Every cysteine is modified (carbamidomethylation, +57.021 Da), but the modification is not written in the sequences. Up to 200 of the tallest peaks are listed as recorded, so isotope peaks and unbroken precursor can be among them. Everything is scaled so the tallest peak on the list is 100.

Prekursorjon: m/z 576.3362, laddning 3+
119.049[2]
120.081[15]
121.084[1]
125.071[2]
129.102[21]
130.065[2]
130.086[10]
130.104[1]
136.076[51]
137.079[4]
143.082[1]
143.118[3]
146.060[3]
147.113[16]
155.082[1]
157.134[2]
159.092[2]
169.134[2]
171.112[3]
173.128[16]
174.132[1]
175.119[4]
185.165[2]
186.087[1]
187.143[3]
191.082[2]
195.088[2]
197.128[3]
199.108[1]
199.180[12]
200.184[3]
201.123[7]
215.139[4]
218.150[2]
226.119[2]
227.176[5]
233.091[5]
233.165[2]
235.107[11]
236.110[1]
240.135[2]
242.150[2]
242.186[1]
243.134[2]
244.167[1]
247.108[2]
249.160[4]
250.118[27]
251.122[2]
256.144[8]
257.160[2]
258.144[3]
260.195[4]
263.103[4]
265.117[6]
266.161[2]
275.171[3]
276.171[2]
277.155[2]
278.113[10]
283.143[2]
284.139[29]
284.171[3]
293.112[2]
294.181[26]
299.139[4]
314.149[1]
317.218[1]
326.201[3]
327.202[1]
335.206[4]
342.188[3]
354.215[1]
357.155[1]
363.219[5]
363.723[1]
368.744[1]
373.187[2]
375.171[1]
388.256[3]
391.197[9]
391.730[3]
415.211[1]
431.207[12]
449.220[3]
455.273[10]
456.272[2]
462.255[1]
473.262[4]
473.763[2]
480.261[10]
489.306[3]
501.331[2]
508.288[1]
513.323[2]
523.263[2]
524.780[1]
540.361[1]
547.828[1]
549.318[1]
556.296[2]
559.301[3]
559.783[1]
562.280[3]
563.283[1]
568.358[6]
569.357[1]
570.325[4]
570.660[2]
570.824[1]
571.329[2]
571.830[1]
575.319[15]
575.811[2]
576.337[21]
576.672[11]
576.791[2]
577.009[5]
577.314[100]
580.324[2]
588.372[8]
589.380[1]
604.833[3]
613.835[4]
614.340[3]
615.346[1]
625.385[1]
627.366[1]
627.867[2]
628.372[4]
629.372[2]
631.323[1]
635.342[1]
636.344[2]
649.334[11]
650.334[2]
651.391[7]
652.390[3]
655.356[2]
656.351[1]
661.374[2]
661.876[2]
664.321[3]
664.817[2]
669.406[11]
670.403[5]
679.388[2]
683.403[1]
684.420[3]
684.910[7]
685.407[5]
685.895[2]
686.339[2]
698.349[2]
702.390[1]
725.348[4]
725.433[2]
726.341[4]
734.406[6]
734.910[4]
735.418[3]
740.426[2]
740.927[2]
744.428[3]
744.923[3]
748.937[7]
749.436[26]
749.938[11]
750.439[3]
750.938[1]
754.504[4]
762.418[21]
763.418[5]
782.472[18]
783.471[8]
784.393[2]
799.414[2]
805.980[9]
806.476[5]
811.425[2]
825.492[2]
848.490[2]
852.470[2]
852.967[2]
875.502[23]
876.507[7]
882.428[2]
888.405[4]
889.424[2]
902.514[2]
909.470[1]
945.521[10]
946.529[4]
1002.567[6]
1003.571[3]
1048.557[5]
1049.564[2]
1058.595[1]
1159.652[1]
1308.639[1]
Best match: RGQLLTLYGHSLQLK - 99%
Elemental formula: C78H131N23O21
Monoisotopic mass: 1725.9890 Da
Mass error: -1.3 ppm
Explained intensity: 29%
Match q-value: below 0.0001
Source protein: G domain-containing protein (107980959, A0A7M7J2Y3)
Species: Nasonia vitripennis
Measured neutral mass: 1725.987 Da
Residues whose order the peaks leave open: R1-Q3
Identified fragments: y1+ (147.113); y2+ (260.195); y3+ (388.256); y5+ (588.372); y6+ (725.433); y6++ (363.219); y7++ (391.730); y8+ (945.521); y8++ (473.262); y9+ (1058.595); y10+ (1159.652); y10++ (580.324); b3+ (342.188); b4+ (455.273); b5+ (568.358); b6+ (669.406); b6++ (335.206); b9+ (1002.567); b10++ (570.325); b11++ (613.835); b13++ (734.406); y1-H2O+ (129.102); y1-NH3+ (130.086); y2-H2O+ (242.186); y6-H2O++ (354.215); y11-H2O++ (627.867); b5-NH3++ (276.171); b6-H2O+ (651.391); b6-H2O++ (326.201); b11-H2O++ (604.833); b12-H2O++ (661.374); a5+ (540.361); parent+++ (576.337); immonium Y (136.076); y1-H2O+ 13C (130.104); immonium Y 13C (137.079); y6++ 13C (363.723); y8++ 13C (473.763); b5+ 13C (569.357); b10++ 13C (570.824); parent+++ 13C (576.672); parent+++ 13C2 (577.009); y5+ 13C (589.380); b11++ 13C (614.340); b6-H2O+ 13C (652.390); b12-H2O++ 13C (661.876); b6+ 13C (670.403); b13++ 13C (734.910); b13++ 13C2 (735.418); y8+ 13C (946.529); b9+ 13C (1003.571)

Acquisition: Source species: Nasonia vitripennis. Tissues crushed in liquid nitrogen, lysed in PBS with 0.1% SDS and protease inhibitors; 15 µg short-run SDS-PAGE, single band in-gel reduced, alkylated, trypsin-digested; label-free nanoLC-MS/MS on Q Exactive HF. Digestion was done with trypsin. Measurements were performed with Q Exactive HF as the instrument.